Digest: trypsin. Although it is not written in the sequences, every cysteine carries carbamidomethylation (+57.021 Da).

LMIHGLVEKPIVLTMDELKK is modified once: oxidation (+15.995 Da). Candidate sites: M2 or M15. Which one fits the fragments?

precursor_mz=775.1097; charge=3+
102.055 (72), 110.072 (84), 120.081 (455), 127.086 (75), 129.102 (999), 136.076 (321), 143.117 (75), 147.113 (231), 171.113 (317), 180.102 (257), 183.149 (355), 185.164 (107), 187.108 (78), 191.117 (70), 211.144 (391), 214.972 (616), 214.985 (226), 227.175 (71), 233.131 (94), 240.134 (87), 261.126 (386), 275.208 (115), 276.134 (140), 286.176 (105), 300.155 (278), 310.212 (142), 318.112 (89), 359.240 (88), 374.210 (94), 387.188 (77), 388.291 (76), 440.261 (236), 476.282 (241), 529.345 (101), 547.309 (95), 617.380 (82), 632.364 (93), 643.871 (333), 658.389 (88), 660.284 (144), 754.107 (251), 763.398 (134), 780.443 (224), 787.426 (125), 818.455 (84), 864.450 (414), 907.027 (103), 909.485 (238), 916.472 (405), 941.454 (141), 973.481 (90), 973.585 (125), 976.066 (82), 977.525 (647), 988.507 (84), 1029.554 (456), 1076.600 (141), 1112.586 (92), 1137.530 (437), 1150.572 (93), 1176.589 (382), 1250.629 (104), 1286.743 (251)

When tested against b2 at 261.126, y7 at 864.450 and y8 at 977.525, the placement at M2 holds and the placement at M15 does not. site: M2 | peptide: LM[Oxidation]IHGLVEKPIVLTMDELKK.

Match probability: 0.99
Fragment assignments:
129.102  y1-H2O
977.525  y8
864.450  y7
261.126  b2
643.871  y11 2+
1286.743  y11
909.485  b8
147.113  y1
780.443  b7
310.212  b3-CH4SO
1076.600  y9
763.398  y6
973.585  b9-CH4SO
275.208  y2
907.027  y16 2+
374.210  b3
233.131  a2
632.364  y5
110.072  immonium H
617.380  b6-CH4SO
388.291  y3
102.055  immonium E